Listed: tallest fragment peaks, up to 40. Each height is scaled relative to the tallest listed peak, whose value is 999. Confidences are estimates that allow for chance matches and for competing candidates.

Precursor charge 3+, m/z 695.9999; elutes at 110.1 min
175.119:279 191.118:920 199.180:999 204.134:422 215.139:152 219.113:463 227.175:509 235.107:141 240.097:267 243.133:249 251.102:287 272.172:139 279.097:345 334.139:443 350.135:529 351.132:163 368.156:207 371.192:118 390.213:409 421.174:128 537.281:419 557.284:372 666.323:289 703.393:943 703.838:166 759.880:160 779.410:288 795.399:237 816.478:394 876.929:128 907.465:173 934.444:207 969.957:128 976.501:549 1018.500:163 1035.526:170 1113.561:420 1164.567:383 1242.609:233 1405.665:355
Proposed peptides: {"FADYAIYEHC(+57.02)LPFNVAR": "very high, 99%"}
Calculated monoisotopic mass: 2084.9778 Da | Explained intensity: 57% | Backbone bonds with an ion: 12 of 16 | Protein: Metallo-beta-lactamase family protein (SPO0683, Q5LVL7) | Precursor neutral mass: 2084.978 Da
Peaks accounted for:
y1	175.119
a2	191.118
b2	219.113
int(YA)	235.107
int(DY-CO)	251.102
int(DY)	279.097
b3	334.139
int(ADY)	350.135
int(ADYA)	421.174
y9++	557.284
y6	703.393
y12++	759.880
y13++	795.399
y7	816.478
y14++	876.929
y15++	934.444
y16++	969.957
y8	976.501
y9	1113.561
y10	1242.609
y11	1405.665
Probable co-eluting peptide: LLEQQLEFWGK [z=2] - y2 204.134, b2 227.175, y3 390.213, y4 537.281, y5 666.323, y6 779.410, y7 907.465, y8 1035.526, y9 1164.567

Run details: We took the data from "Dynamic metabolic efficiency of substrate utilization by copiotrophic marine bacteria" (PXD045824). Species in the dataset: Alteromonas macleodii and Ruegeria pomeroyi DSS-3. Sample details: strain: DSS-3; material: cells; medium: acetate. enzyme=trypsin. The experiment used Orbitrap Fusion as its mass spectrometer.